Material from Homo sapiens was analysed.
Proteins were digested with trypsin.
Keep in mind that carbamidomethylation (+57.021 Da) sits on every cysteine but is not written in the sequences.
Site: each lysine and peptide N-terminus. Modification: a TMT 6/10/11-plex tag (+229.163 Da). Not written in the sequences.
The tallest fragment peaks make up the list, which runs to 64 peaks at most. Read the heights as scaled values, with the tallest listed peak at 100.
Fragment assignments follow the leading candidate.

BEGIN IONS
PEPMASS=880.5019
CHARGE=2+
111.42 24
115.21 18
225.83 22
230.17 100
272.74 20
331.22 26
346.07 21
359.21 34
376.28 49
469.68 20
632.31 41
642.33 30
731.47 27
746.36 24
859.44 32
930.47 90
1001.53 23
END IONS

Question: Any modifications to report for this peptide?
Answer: No modifications to list.

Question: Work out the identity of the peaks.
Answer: 376.28 [y1 +K]; 731.47 [y4 +QNL]; 359.21 [b1 +E]; 632.31 [b4 +ASD]; 746.36 [b5 +N]; 859.44 [b6 +L]; 930.47 [b7 +A]; 331.22 [a1]; 230.17 [cleaved tag]

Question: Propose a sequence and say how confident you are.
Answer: EASDNLAVQNLK (prob. 0.99)

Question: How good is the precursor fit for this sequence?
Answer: m/z (calc) = 880.5014; error = +0.6 ppm.

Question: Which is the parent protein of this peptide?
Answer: eIF-2-alpha kinase GCN2 (EIF2AK4, Q9P2K8), residues 1502 to 1513.

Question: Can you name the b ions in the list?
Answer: b1, b4, b5, b6 and b7.